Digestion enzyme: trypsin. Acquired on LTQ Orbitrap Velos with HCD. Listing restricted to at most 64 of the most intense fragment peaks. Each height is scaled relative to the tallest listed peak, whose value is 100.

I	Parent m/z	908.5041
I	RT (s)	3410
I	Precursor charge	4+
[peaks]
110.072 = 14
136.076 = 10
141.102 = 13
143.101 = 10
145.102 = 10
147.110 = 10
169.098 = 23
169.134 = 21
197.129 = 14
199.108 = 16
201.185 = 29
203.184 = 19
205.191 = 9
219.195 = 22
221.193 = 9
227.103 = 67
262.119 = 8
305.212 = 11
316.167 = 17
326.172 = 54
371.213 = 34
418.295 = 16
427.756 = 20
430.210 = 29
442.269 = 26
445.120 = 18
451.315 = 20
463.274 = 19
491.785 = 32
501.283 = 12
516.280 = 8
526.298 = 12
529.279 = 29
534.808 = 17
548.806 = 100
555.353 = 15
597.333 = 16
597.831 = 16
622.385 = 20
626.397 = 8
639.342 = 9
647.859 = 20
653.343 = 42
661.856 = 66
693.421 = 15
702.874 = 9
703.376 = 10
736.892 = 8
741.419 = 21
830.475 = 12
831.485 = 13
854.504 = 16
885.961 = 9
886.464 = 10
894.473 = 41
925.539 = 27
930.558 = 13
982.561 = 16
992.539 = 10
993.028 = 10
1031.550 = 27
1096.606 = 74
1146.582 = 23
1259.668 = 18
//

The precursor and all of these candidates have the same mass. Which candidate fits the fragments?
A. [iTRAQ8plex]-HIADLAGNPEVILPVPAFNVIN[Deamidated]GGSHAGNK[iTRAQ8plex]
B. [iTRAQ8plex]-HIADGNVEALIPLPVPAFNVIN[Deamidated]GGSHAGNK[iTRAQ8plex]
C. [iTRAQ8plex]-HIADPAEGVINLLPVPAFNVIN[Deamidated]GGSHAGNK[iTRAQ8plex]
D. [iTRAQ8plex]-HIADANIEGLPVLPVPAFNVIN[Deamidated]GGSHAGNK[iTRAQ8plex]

[iTRAQ8plex]-HIADLAGNPEVILPVPAFNVIN[Deamidated]GGSHAGNK[iTRAQ8plex], choice A. b and y ions that find a matching peak: 26 for A, 16 for B, 17 for C and 16 for D.

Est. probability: 99%
Fragment annotation: 548.806 is b8^2; 1096.606 is b8; 227.103 is internal-PE; 661.856 is b10^2; 326.172 is internal-PEV; 653.343 is b10-17^2; 894.473 is y15^2; 371.213 is b4^2; 491.785 is b7^2; 430.210 is internal-PAFN; 529.279 is internal-PAFNV; 925.539 is b6; 1031.550 is y8; 442.269 is b1; 169.098 is internal-PA; 1146.582 is y9; 169.134 is internal-PV-28; 741.419 is b4; 427.756 is b5^2; 622.385 is y3; 451.315 is y1; 463.274 is b6^2; 1259.668 is y10; 316.167 is internal-PAF; 982.561 is b7; 597.831 is b9^2+i; 854.504 is b5; 199.108 is internal-PE-28; 597.333 is b9^2; 693.421 is y4; 555.353 is b2; 197.129 is internal-PV; 110.072 is Imm-H; 141.102 is internal-PA-28; 830.475 is y5; 305.212 is intact tag; 886.464 is y15-17^2+i; 703.376 is b11-17^2+i; 993.028 is y17^2+i; 992.539 is y17^2; 702.874 is b11-17^2; 885.961 is y15-17^2; 516.280 is y8^2; 262.119 is internal-FN; 626.397 is b3; 736.892 is y12^2